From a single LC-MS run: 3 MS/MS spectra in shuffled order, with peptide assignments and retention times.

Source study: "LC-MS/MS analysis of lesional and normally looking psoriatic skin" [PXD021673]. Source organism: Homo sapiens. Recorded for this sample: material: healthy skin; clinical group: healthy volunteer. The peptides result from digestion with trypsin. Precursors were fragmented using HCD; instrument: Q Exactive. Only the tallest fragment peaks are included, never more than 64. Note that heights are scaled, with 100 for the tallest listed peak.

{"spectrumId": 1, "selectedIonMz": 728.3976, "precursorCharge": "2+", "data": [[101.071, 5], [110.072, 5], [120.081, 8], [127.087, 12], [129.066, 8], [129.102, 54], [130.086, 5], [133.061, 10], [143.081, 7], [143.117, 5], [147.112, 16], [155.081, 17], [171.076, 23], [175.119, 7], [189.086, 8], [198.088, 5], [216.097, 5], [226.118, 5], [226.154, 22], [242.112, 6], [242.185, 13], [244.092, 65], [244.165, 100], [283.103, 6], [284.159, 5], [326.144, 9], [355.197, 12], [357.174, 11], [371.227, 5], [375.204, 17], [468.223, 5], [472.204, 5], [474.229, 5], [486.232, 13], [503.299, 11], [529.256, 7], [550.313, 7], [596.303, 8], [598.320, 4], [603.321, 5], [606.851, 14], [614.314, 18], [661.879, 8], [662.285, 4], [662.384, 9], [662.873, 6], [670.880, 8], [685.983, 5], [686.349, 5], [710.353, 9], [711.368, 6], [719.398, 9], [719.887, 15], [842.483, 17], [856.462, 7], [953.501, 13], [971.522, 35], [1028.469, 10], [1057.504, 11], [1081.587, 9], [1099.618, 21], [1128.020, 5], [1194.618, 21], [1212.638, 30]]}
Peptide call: N[Deamidated]QLKELPEKMPK 95%
Annotated peaks: 101.07 imm. Q; 129.10 y1-H2O; 130.09 y1-NH3; 147.11 y1; 216.10 a2; 226.15 y2-H2O; 242.19 int(LK); 244.09 b2; 244.17 y2; 355.20 b6-H2O^2; 357.17 b3; 371.23 int(LKE); 375.20 y3; 503.30 y4; 550.31 y9^2; 596.30 b5-H2O; 606.85 y10^2; 614.31 b5; 661.88 y11-H2O^2; 662.38 y11-H2O^2 iso1; 670.88 y11^2; 719.40 prec-H2O^2; 719.89 prec-NH3^2; 842.48 y7; 953.50 b8; 971.52 y8; 1081.59 b9; 1099.62 y9; 1194.62 b10-H2O; 1212.64 b10
Eluted at 40.6 min

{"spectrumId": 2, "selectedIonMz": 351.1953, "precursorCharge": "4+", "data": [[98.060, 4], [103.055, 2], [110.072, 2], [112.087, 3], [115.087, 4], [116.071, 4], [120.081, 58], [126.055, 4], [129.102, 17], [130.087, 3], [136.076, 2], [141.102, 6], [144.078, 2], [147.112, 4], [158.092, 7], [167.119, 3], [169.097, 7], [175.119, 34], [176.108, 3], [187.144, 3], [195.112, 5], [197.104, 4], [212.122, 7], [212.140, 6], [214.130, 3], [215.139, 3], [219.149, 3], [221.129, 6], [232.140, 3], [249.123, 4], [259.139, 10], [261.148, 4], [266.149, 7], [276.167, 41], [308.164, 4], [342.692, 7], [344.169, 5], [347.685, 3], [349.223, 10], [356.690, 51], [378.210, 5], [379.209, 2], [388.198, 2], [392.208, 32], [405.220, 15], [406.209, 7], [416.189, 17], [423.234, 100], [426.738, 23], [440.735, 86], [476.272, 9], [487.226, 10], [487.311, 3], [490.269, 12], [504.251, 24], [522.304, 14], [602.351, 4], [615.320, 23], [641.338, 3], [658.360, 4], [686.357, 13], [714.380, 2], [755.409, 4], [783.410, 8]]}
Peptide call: GRSDAKPPAVFTR 99%
Annotated peaks: 112.09 imm. R-NH3; 120.08 imm. F; 141.10 int(PA-CO); 158.09 y1-NH3; 167.12 int(PP-CO); 169.10 int(PA); 175.12 y1; 195.11 int(PP); 197.10 b2-NH3; 212.12 y3^2; 214.13 b2; 221.13 int(FT-CO); 249.12 int(FT); 259.14 y2-NH3; 266.15 int(PPA); 276.17 y2; 308.16 b6^2; 347.69 b7-H2O^2; 356.69 b7^2; 405.22 b8^2; 406.21 y3-NH3; 416.19 b4; 423.23 y3; 440.74 b9^2; 487.23 b5; 490.27 b10^2; 522.30 y4; 615.32 b6
Eluted at 31.0 min

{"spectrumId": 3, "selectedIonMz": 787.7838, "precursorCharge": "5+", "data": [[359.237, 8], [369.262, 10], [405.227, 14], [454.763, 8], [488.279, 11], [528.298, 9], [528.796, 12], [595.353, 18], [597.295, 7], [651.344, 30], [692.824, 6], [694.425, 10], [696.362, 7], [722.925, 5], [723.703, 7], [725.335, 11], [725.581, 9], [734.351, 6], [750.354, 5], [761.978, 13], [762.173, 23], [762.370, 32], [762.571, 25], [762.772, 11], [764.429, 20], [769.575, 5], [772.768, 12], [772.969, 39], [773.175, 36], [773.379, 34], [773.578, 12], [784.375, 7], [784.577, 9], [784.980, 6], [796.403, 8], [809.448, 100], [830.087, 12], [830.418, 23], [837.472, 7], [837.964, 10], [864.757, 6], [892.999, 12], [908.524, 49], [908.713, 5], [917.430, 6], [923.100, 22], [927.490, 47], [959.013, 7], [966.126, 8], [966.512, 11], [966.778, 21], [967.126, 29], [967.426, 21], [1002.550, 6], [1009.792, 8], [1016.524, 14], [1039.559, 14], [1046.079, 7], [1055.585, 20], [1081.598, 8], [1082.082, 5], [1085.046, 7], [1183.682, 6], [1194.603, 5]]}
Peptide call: LVRPEVDVMC[Glutathione]TAFHDNEETFLKKYLYEIAR 85%
Annotated peaks: 359.24 y3; 369.26 b3; 405.23 b7^2; 454.76 b8^2; 488.28 y4; 528.30 y8^2; 528.80 y8^2 iso1; 595.35 b5; 651.34 y5; 694.43 b6; 723.70 y17^3; 764.43 y6; 784.38 prec-NH3^5; 784.58 prec-NH3^5 iso1; 796.40 y19^3; 809.45 b7; 830.09 y20^3; 830.42 y20^3 iso1; 837.47 y13^2; 908.52 b8; 927.49 y7; 959.01 y15^2; 966.13 y21^3; 1009.79 y22^3; 1016.52 y16^2; 1039.56 b9; 1055.59 y8; 1085.05 y17^2; 1183.68 y9
Eluted at 69.2 min